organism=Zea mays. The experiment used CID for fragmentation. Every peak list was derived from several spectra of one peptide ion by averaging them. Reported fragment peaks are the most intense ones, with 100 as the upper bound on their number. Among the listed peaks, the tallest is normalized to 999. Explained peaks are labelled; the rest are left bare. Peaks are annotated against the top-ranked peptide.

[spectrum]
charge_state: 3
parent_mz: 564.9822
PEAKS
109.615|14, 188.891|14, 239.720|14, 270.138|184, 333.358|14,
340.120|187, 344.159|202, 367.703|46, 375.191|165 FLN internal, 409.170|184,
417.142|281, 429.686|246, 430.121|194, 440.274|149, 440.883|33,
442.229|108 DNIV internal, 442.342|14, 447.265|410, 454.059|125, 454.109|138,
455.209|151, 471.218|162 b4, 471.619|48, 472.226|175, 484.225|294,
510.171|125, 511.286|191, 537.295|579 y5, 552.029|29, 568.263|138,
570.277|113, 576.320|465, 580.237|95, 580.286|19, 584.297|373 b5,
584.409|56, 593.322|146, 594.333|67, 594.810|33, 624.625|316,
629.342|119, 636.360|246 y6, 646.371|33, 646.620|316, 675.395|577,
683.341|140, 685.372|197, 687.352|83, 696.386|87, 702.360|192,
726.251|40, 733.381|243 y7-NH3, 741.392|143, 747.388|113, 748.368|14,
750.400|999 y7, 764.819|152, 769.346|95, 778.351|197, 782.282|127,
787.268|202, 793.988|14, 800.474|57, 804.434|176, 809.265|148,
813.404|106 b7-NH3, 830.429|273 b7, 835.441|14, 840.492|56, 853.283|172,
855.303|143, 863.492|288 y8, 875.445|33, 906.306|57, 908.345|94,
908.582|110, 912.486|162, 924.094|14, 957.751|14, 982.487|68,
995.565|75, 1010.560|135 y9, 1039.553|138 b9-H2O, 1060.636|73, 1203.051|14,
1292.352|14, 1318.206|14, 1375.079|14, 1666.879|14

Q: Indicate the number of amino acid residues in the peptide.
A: 15 residues in total.

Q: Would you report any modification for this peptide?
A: No, none to report.

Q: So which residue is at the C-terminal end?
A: K, that is, lysine.

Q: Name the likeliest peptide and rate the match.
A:
* LQDNIVFLNVVSGFK (99%)

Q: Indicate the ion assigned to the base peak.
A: mz=750.400; ion=y7; description=the last 7 residues (NVVSGFK), charge 1+